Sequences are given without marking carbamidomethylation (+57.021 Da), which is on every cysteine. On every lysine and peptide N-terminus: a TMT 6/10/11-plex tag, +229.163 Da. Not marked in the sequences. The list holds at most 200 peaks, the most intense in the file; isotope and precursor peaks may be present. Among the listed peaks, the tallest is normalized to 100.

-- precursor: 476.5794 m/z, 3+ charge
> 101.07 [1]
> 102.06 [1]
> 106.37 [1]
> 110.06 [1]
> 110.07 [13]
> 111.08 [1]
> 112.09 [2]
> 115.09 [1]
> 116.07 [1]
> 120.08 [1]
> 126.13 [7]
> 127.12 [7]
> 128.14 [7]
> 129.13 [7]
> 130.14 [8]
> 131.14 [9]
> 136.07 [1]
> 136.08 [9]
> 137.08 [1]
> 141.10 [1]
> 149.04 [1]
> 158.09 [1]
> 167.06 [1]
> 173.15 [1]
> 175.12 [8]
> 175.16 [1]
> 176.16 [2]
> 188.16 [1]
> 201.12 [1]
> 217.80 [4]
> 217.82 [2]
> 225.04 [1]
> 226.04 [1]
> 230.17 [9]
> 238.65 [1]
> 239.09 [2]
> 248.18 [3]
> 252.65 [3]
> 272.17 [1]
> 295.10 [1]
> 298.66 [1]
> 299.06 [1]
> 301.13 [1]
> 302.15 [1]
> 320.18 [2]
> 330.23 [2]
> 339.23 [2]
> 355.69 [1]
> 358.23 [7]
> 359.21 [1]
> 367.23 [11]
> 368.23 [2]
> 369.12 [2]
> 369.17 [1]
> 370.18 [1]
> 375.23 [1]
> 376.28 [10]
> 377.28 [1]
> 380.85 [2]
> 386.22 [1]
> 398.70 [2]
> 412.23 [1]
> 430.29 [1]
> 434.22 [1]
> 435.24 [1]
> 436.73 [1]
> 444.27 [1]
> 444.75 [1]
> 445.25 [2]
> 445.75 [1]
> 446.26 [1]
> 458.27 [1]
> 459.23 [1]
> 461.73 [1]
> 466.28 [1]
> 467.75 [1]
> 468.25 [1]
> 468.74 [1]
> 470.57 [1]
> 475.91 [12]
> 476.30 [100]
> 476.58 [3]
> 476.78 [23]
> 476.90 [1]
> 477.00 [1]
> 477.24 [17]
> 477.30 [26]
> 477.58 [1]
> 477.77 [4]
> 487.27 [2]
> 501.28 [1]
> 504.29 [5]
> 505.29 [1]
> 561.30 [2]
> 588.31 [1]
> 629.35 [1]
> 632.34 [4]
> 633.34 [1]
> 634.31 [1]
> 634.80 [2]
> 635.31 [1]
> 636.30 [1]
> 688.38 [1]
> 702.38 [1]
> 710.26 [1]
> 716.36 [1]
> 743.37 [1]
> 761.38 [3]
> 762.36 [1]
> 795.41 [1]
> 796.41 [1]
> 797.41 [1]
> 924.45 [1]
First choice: HHYQ[Deamidated]AGESLR, probability 0.99
Chemical formula: C59[13C]4H95N18[15N]O19
Calculated mass: 1426.7156 Da
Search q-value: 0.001
Source protein: Seizure 6-like protein 2 (Sez6l2, A6I9J3)
Species: Rattus norvegicus
Observed mass: 1426.716 Da
Matched peaks:
102.06: Imm-E
110.07: Imm-H
111.08: Imm-H iso1
112.09: Imm-R-NH3
126.13: reporter
127.12: reporter
128.14: reporter
129.13: reporter
130.14: reporter
131.14: reporter
136.08: Imm-Y
137.08: Imm-Y iso1
158.09: y(1)-NH3
175.12: y(1)
201.12: internal SL
230.17: whole tag
252.65: b(2)++
339.23: a(1)
367.23: b(1)
368.23: b(1) iso1
375.23: y(3)
398.70: b(4)++
434.22: b(5)++
470.57: p-H2O+++
476.58: p+++
504.29: b(2)
505.29: b(2) iso1
561.30: y(5)
632.34: y(6)
743.37: y(7)-H2O
761.38: y(7)
924.45: b(6)

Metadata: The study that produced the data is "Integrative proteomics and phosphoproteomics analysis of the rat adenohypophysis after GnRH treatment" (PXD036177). Organism(s): Rattus norvegicus. Sample details: material: adenohypophysis; multiplexed conditions: negative control and GnRH (gonadorelin) treated. The proteins underwent trypsin digestion. Precursors were fragmented using HCD; instrument: Q Exactive HF.